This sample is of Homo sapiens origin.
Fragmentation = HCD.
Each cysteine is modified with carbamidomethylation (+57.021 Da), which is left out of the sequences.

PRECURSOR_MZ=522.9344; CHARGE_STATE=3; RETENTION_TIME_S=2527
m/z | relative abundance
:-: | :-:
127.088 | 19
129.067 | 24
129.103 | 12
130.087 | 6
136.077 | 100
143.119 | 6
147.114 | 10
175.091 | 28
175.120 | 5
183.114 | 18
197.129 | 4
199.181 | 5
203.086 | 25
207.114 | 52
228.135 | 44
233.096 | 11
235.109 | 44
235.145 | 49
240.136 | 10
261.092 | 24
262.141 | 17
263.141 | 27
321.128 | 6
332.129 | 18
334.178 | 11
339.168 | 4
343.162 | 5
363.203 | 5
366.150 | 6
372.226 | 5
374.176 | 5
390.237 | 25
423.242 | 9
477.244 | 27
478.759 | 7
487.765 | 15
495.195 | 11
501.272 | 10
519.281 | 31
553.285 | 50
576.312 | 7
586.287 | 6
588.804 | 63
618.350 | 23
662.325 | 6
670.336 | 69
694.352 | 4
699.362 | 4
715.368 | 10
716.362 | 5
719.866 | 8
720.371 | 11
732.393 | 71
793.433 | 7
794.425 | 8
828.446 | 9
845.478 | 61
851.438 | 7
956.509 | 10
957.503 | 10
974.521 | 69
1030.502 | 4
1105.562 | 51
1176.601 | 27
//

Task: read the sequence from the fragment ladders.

Neutral mass 1565.781 Da (precursor m/z 522.9344, 3+).

y series (read from the C-terminus; start 19.018, water plus a proton):
y1 147.114: +128.096 = K
y2 262.141: +115.027 = D
y3 390.237: +128.096 = K
y4 519.281: +129.044 = E
y5 618.350: +99.069 = V
y6 732.393: +114.043 = N
y7 845.478: +113.085 = L/I
y8 974.521: +129.043 = E
y9 1105.562: +131.041 = M
y10 1176.601: +71.039 = A
Final y -> MH+: 390.19 = a gap (residues unknown)

Series: b; read from: N-terminus; start: a proton (1.007):
b ion 129.067: +128.060 = perhaps Q, or A + G (order unknown)
b ion 228.135: +99.068 = V

The complement of y 1176.601 lies 163.06 from b 228.135: Y

Combined: [128.060 Da]VYAMELNVEKDK. These steps give only the mass of each gap. L is written for L/I.

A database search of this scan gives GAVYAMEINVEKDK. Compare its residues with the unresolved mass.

128.060 = GA (calculated 128.059)
Peptide mass: 1565.776 Da (calculated).

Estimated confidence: near certain
Peak assignments: 129.07: b2+ | 129.10: y1-H2O+ | 130.09: y1-NH3+ | 136.08: immonium Y | 147.11: y1+ | 175.09: int(AM-CO) | 203.09: int(AM) | 207.11: int(YA-CO) | 228.14: b3+ | 233.10: int(ME-CO) | 235.11: int(YA) | 235.15: int(VY-CO) | 261.09: int(ME) | 262.14: y2+ | 263.14: int(VY) | 332.13: int(AME) | 334.18: int(AVY) | 343.16: int(NVE) | 366.15: int(YAM) | 372.23: y3-H2O+ | 374.18: int(MEI) | 390.24: y3+ | 423.24: y7++ | 478.76: y8-H2O++ | 487.77: y8++ | 495.20: int(YAME) | 501.27: y4-H2O+ | 519.28: y4+ | 553.29: y9++ | 588.80: y10++ | 618.35: y5+ | 670.34: y11++ | 715.37: y6-NH3+ | 719.87: y12++ | 720.37: y12++ M+1 | 732.39: y6+ | 828.45: y7-NH3+ | 845.48: y7+ | 956.51: y8-H2O+ | 957.50: y8-NH3+ | 974.52: y8+ | 1030.50: b10-H2O+ | 1105.56: y9+ | 1176.60: y10+